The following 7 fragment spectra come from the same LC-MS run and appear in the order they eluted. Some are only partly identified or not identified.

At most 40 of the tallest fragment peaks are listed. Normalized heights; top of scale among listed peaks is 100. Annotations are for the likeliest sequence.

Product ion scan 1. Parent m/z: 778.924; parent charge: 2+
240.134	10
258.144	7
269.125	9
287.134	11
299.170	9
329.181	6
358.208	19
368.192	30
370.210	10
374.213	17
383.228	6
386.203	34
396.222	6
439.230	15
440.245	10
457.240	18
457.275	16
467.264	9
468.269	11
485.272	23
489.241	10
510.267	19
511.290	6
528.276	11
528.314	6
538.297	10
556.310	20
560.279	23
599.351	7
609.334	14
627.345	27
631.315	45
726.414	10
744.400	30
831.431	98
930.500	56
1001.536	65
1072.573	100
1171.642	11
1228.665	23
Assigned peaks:
374.213: y3 +QAR
489.241: y4 +D
560.279: y5 +A
631.315: y6 +A
744.400: y7 +L
831.431: y8 +S
930.500: y9 +V
1001.536: y10 +A
1072.573: y11 +A
1171.642: y12 +V
1228.665: y13 +G
258.144: b3 +VSA
329.181: b4 +A
386.203: b5 +G
485.272: b6 +V
556.310: b7 +A
627.345: b8 +A
726.414: b9 +V
457.240: y9-NH3^2+
528.276: y11-NH3^2+
240.134: b3-H2O
368.192: b5-H2O
467.264: b6-H2O
538.297: b7-H2O
609.334: b8-H2O
358.208: a5
457.275: a6
528.314: a7
599.351: a8
287.134: int. SAAG
299.170: int. AAGV
Top candidate: VSAAGVAAVSLAADQAR (99%)
Chemical formula: C65H113N21O23 | Bonds covered: 12 of 16

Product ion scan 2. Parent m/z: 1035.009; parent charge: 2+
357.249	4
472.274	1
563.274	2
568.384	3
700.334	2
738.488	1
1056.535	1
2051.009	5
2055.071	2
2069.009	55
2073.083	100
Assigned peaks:
563.274: y7
700.334: y8 +H
2069.009: prec
Top candidate: NAQGEIDNAVMLLHGTGGSGK (60%) or something unlisted (40%)

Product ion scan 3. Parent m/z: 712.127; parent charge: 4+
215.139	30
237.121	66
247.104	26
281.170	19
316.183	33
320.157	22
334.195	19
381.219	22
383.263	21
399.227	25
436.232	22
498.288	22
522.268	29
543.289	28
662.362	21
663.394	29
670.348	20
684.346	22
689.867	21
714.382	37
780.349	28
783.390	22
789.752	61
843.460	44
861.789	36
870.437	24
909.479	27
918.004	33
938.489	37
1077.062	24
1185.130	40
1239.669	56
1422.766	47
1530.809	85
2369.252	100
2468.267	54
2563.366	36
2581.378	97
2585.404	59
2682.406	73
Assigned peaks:
1239.669: y11
1530.809: y14 +PGH
1077.062: y20^2+
789.752: y22^3+ +TL
2468.267: y23 +T
2581.378: y24 +L
2682.406: y25 +T
843.460: y8-H2O
543.289: y10-NH3^2+
2563.366: y24-H2O
247.104: b2-H2O
237.121: a2
215.139: int. TL
Top candidate: YTLTTLTVHEGVPGHHLQLSLSNEAK (90%)
Chemical formula: C126H201N35O40 | Bonds covered: 7 of 25

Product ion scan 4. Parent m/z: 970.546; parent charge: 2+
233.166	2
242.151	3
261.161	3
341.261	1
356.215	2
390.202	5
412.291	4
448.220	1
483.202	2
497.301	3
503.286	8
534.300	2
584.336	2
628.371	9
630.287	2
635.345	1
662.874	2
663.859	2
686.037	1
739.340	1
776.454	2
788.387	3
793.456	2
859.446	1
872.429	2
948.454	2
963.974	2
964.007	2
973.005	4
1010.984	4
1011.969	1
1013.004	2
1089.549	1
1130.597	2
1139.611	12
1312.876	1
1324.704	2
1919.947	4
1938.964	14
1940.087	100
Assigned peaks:
628.371: y6
1139.611: y11
1324.704: y13 +GK
662.874: y13^2+
261.161: b2 +FL
390.202: b3 +E
503.286: b4 +I
233.166: a2
1940.087: prec
Top candidate: FLEILGKPVAEDPATAIR (90%)
Chemical formula: C89H146N22O26 | Bonds covered: 6 of 17

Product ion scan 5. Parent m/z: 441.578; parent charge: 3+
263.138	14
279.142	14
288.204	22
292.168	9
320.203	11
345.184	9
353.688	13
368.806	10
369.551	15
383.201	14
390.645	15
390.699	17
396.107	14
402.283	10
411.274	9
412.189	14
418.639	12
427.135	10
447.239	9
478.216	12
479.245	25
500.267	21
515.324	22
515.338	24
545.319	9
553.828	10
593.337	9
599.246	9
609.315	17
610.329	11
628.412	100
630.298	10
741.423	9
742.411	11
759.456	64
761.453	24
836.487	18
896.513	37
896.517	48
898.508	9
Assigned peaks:
288.204: y2 +IR
515.324: y4 +NL
628.412: y5 +L
759.456: y6 +M
896.513: y7 +H
553.828: y9^2+ +PI
369.551: y9^3+
545.319: y9-NH3^2+
479.245: int. PIHM
Top candidate: DTPIHMLNLIR (99%)
Chemical formula: C58H99N17O16S | Bonds covered: 6 of 10

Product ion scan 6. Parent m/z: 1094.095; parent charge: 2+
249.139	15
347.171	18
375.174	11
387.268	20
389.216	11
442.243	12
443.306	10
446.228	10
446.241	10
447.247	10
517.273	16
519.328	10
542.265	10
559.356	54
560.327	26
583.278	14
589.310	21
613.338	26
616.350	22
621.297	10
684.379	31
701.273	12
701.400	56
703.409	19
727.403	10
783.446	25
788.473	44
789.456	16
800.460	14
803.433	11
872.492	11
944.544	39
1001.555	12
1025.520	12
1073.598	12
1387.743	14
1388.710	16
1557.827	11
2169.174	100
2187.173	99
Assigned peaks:
387.268: y3 +LVR
559.356: y5 +TA
788.473: y7 +TQ
944.544: y9 +GV
1073.598: y10 +E
1387.743: y13 +AEN
1557.827: y15 +AV
347.171: b3 +QFA
446.241: b4 +V
701.400: b7 +LAA
800.460: b8 +V
613.338: b6-NH3
684.379: b7-NH3
783.446: b8-NH3
2187.173: prec
Top candidate: QFAVLAAVAENEGVTQTALVR (99%)
Chemical formula: C96H159N27O31 | Bonds covered: 10 of 20

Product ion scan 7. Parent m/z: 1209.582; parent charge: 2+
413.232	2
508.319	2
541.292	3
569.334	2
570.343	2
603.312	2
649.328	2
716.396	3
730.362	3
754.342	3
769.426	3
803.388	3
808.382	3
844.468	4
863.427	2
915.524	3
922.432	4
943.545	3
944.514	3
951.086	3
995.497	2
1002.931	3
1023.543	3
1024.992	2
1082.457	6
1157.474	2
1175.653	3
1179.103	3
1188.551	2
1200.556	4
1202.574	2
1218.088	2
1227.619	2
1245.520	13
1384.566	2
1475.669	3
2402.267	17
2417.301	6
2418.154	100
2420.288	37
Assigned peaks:
922.432: y8
1082.457: y9 +C(cam)
1245.520: y10 +Y
569.334: b6
716.396: b7 +F
844.468: b8 +Q
1002.931: y17-NH3^2+
1200.556: prec-H2O^2+
2418.154: prec
Top candidate: LLVADGFQVMVYC(cam)SDDPVYAR (90%)
Chemical formula: C108H164N26O33S2 | Bonds covered: 6 of 20

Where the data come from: Organism of origin: Caulobacter vibrioides NA1000. The enzyme used for digestion was trypsin. These spectra were measured on timsTOF Pro.